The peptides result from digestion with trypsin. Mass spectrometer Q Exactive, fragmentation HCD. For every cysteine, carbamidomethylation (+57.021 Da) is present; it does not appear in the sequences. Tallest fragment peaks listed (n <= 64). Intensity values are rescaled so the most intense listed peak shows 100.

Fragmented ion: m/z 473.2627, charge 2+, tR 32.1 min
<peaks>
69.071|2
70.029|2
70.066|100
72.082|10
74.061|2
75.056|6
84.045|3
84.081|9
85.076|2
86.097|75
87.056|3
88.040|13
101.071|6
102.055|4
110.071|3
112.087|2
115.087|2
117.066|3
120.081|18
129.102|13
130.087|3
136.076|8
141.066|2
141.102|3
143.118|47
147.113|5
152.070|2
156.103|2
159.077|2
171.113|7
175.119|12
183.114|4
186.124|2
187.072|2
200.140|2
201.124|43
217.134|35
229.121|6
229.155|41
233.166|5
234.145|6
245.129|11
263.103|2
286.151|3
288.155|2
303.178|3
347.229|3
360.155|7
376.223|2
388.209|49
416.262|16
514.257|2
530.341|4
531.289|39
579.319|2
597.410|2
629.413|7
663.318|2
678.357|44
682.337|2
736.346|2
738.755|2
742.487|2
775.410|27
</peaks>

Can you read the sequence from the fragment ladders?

The neutral mass is 944.511 Da for the 2+ precursor at m/z 473.2627.

y fragments, read from the C-terminus, starting with one water and one proton (19.018):
y1 175.119: +156.101 = R
y2 303.178: +128.059 = Q
y3 416.262: +113.084 = L/I
y4 531.289: +115.027 = D
y5 678.357: +147.068 = F
y6 775.410: +97.053 = P
Interval from the last y ion to the full peptide (MH+): 170.11 = a gap consistent with A + V, or G + L/I

Combined: [gap 170.11]PFDLQR. These steps give only the mass of each gap. L = Leu or Ile.

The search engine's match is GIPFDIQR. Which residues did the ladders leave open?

GI accounts for the 170.11 gap (calc. 170.106).
Its calculated mass is 944.508 Da, and the precursor gives 944.511.

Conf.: almost certain, 99%
Fragment ions: {"imm P": 70.07, "imm Q-NH3": 84.05, "imm L/I": 86.10, "imm D": 88.04, "imm Q": 101.07, "imm R-NH3": 112.09, "imm F": 120.08, "a2+": 143.12, "b2+": 171.11, "y1+": 175.12, "int(PF-CO)": 217.13, "int(PF)": 245.13, "int(FD)": 263.10, "y2-NH3+": 286.15, "y2+": 303.18, "int(PFD)": 360.16, "y6++": 388.21, "y3+": 416.26, "y4-NH3+": 514.26, "y4+": 531.29, "y5+": 678.36, "y6+": 775.41}